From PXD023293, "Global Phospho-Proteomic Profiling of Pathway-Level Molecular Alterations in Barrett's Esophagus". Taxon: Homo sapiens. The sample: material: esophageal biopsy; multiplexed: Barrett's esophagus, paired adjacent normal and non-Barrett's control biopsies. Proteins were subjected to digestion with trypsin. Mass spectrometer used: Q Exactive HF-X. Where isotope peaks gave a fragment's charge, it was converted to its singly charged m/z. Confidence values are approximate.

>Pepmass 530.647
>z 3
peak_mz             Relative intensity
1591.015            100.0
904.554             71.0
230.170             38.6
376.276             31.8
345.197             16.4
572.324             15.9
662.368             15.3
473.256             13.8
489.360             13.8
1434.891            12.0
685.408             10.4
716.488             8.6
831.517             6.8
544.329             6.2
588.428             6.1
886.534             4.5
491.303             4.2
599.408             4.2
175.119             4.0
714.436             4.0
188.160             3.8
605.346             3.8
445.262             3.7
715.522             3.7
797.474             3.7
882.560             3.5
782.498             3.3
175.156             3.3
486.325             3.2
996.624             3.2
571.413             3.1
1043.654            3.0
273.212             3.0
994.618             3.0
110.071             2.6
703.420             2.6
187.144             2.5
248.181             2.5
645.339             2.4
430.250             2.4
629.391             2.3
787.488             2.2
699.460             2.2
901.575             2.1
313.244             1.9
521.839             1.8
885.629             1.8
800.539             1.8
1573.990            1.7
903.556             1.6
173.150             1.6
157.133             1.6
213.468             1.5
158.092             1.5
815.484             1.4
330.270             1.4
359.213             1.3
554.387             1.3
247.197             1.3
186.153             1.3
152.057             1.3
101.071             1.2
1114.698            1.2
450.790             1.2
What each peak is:
y1+ +K[+229.1629] 376.28
y2+ +D 491.30
y3+ +N 605.35
y4+ +G 662.37
b2+ +K[+229.1629]Q 486.33
b3+ +L 599.41
b4+ +D 714.44
b5+ +T 815.48
y4-NH3+ 645.34
b5-H2O+ 797.47
a1+ 330.27
a3+ 571.41
a5+ 787.49
imm Q 101.07
intact tag 230.17
First choice: K[+229.1629]QLDTLGNDK[+229.1629] 0.95
PTMs: a TMT 6/10/11-plex tag on K1 and a TMT 6/10/11-plex tag on K10 | Bond coverage: 8 of 9 | Measured neutral mass: 1588.919 Da